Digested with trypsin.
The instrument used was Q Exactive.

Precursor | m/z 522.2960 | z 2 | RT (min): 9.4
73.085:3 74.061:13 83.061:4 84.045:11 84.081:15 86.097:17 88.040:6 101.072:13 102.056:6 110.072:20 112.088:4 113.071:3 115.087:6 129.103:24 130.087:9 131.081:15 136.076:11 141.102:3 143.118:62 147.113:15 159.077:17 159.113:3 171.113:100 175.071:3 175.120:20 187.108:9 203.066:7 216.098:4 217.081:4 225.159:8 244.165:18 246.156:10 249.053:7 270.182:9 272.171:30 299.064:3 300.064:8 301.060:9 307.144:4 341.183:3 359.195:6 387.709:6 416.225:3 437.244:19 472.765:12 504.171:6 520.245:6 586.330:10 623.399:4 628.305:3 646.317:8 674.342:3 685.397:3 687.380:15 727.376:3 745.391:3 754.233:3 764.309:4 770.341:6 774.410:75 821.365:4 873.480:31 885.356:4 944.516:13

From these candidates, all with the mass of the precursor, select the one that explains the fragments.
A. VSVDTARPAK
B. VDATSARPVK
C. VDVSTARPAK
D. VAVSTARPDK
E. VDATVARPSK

The answer is D. Matches (b and y ions) = 4 for A, 3 for B, 3 for C, 13 for D and 3 for E.

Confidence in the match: 0.99
Matched peaks:
74.061	Imm-T
84.081	Imm-K-NH3
88.040	Imm-D
112.088	Imm-R-NH3
129.103	y1-H2O
130.087	y1-NH3
143.118	a2
147.113	y1
159.113	int VS-CO
171.113	b2
187.108	int VS
270.182	b3
341.183	y3-H2O
359.195	y3
387.709	y7(2+)
416.225	int STAR
437.244	y8(2+)
472.765	y9(2+)
586.330	y5
685.397	b7
687.380	y6
774.410	y7
873.480	y8
944.516	y9